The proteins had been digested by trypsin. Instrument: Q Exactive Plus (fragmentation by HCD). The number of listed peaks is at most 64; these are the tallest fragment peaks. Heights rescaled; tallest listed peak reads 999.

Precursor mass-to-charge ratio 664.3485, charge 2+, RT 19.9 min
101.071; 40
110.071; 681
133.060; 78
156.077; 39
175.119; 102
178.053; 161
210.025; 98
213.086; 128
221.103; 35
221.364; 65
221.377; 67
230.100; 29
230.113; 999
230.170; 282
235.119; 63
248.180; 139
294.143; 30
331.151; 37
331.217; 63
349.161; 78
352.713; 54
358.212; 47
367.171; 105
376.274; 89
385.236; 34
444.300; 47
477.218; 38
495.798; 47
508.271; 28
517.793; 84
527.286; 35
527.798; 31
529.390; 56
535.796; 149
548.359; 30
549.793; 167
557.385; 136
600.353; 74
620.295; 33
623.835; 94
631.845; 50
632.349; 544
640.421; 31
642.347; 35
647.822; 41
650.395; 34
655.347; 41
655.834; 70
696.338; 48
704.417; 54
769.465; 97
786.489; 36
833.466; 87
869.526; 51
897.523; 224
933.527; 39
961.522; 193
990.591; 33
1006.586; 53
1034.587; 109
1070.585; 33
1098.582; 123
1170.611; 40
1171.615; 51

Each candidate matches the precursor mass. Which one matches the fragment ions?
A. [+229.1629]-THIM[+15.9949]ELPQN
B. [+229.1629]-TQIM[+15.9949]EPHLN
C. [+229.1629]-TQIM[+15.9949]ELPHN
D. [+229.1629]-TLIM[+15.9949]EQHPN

The answer is D, [+229.1629]-TLIM[+15.9949]EQHPN.

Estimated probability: 0.99
Fragment annotation: 101.071 imm(Q), 110.071 imm(H), 133.060 y1, 213.086 y2-NH3, 230.113 y2, 230.170 intact tag, 235.119 int(HP), 331.217 b1, 349.161 y3-H2O, 367.171 y3, 444.300 b2, 477.218 y4-H2O, 529.390 a3, 549.793 b7^2, 557.385 b3, 632.349 parent-CH4SO^2, 640.421 b4-CH4SO, 655.347 parent-H2O^2, 655.834 parent-NH3^2, 704.417 b4, 769.465 b5-CH4SO, 833.466 b5, 897.523 b6-CH4SO, 933.527 a6, 961.522 b6, 1034.587 b7-CH4SO, 1070.585 a7, 1098.582 b7